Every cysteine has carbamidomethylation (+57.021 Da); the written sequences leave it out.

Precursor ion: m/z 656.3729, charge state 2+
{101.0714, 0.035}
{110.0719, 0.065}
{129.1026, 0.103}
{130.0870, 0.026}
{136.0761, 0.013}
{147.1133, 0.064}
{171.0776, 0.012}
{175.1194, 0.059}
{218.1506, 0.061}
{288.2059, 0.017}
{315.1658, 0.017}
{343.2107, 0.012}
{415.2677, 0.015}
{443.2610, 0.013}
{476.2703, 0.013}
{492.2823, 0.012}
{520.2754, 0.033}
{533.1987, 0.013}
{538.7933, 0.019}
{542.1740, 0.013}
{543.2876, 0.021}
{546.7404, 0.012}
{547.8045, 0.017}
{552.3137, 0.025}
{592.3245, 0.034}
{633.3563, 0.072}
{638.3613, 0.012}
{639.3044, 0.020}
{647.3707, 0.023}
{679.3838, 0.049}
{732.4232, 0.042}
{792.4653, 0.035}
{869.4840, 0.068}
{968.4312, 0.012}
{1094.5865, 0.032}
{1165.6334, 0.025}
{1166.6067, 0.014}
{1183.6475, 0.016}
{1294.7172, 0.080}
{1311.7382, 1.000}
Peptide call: KGSGIHVISSQAK [confident]
PTMs: none
Calculated monoisotopic mass: 1310.7306 Da
Precursor error: +0.5 ppm
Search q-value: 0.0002
Neutral mass: 1310.731 Da
Order not fixed by the main ion series: G2-I5, S9-Q11
Labelled peaks:
101.0714 immonium Q
110.0719 immonium H
129.1026 y_1-H2O+
130.0870 y_1-NH3+
147.1133 y_1+
218.1506 y_2+
315.1658 internal-GSGI
415.2677 a_5+
443.2610 b_5+
520.2754 y_5+
538.7933 b_11-H2O++
547.8045 b_11++
592.3245 y_12++
633.3563 y_6+
647.3707 precursor-H2O++
679.3838 b_7+
732.4232 y_7+
792.4653 b_8+
869.4840 y_8+
1094.5865 b_11+
1165.6334 b_12+
1166.6067 y_12-NH3+
1183.6475 y_12+
1311.7382 precursor+

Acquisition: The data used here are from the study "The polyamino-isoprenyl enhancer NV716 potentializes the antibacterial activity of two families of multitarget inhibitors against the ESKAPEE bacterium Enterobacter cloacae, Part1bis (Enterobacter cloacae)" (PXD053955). Organism(s): Enterobacter cloacae. Experimental condition: strain: ATCC 23355; material: cell lysate; extract: streptavidin enrichment of click-labelled proteins. Protein digestion was performed with trypsin. For these measurements the instrument was Q Exactive Plus. Where isotope peaks gave a fragment's charge, it was converted to its singly charged m/z.